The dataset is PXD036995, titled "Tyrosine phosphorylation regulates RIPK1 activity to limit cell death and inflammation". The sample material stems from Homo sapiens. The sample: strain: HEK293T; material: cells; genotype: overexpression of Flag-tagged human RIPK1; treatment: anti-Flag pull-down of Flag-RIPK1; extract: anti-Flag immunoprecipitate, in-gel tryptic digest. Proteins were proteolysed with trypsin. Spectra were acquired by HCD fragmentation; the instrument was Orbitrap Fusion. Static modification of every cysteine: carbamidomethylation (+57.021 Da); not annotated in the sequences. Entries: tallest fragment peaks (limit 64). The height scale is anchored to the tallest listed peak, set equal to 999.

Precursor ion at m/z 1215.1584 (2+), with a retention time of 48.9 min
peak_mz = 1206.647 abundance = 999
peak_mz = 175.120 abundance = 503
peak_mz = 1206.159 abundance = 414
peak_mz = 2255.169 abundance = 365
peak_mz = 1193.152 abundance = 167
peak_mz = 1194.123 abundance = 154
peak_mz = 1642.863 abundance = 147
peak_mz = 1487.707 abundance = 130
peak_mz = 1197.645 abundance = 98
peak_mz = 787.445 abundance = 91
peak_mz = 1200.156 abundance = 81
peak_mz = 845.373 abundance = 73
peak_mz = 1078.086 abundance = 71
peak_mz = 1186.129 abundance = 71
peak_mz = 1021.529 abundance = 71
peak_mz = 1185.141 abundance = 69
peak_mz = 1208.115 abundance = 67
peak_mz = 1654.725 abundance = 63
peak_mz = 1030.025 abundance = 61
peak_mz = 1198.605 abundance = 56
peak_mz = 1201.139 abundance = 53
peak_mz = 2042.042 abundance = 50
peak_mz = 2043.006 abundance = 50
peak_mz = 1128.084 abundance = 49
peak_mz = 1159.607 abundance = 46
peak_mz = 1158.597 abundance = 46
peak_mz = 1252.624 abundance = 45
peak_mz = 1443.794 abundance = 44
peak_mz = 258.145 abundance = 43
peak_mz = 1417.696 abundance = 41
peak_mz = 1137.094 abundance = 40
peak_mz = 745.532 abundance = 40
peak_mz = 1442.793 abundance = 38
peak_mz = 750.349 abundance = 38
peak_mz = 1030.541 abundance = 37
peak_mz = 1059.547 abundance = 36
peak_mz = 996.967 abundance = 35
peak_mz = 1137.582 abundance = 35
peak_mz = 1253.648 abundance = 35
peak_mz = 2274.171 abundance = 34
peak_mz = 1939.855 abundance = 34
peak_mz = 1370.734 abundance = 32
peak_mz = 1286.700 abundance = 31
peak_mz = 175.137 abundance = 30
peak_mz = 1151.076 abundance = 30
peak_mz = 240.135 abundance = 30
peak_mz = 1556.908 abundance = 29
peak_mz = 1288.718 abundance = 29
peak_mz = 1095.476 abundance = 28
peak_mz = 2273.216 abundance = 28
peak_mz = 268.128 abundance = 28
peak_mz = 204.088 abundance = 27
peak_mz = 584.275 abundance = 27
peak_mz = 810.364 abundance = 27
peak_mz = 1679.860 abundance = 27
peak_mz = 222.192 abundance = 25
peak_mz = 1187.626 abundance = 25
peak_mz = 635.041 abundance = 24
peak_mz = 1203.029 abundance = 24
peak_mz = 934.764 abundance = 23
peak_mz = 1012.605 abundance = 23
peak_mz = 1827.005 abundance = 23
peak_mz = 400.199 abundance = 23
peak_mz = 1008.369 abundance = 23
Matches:
1. GVTIPYRPKPSSSPVIFAGGQDR, very likely, 90%
Modifications: none | Molecular formula: C109H173N31O32 | Calculated mass: 2428.2863 Da | Precursor error: +6.6 ppm | Explained intensity: 61% | Bonds covered: 9 of 22 | Organism: Homo sapiens
Fragment ions:
y1+	175.120
y7+	750.349
y10+	1059.547
y14+	1417.696
y16+	1642.863
y19++	1030.025
y21+	2273.216
y21++	1137.094
b3+	258.145
b7+	787.445
b9+	1012.605
b13+	1370.734
b17+	1827.005
b22+	2255.169
b22++	1128.084
y3-H2O+	400.199
y19-NH3+	2042.042
y19-NH3++	1021.529
y20-NH3++	1078.086
b3-H2O+	240.135
precursor-H2O++	1206.159
precursor-NH3++	1206.647